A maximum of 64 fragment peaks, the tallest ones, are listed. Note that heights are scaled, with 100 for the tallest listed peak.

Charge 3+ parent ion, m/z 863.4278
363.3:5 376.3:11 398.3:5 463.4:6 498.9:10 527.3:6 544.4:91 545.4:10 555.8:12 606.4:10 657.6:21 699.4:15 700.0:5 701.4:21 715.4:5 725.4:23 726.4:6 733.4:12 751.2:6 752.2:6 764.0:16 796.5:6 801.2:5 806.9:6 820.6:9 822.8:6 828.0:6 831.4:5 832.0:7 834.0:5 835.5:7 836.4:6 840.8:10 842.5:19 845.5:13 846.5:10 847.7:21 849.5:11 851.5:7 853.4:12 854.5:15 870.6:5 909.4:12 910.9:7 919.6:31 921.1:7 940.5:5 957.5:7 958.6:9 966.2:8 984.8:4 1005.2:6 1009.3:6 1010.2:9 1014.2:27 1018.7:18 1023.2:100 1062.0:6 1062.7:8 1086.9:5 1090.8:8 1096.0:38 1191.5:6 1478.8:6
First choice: C[Methylthio]SATGSPTPTLEWTGGPGGQLPAK[TMT6plex], probability 99%
Mods: methylthio (MMTS) blocking on C1 and a TMT 6/10/11-plex tag on K24 | Calculated mass: 2587.2613 Da | Share of listed intensity explained: 56% | Protein's organism: Homo sapiens | Measured neutral mass: 2587.262 Da | Order not fixed by the main ion series: C1-T4, P7-T8, P9-T10, G19-Q20, P22-A23
What each peak is: y1 = 376.3; y8++ = 498.9; y3 = 544.4; y3 13C = 545.4; y10++ = 555.8; y11++ = 606.4; y4 = 657.6; y12++ = 699.4; b8-H2O = 733.4; b8 = 751.2; y13++ = 764.0; y14++ = 820.6; y6 = 842.5; b17++ = 845.5; y16++ = 919.6; b20-H2O++ = 957.5; b21-H2O++ = 1014.2; y18++ = 1018.7; b21++ = 1023.2; y19++ = 1062.0; y20++ = 1090.8; b12 = 1191.5; b14 = 1478.8

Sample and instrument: Species of origin: Homo sapiens. The proteins underwent trypsin digestion. These are CID spectra acquired on Orbitrap Fusion Lumos. Expect fragment mass errors of up to 0.5 m/z.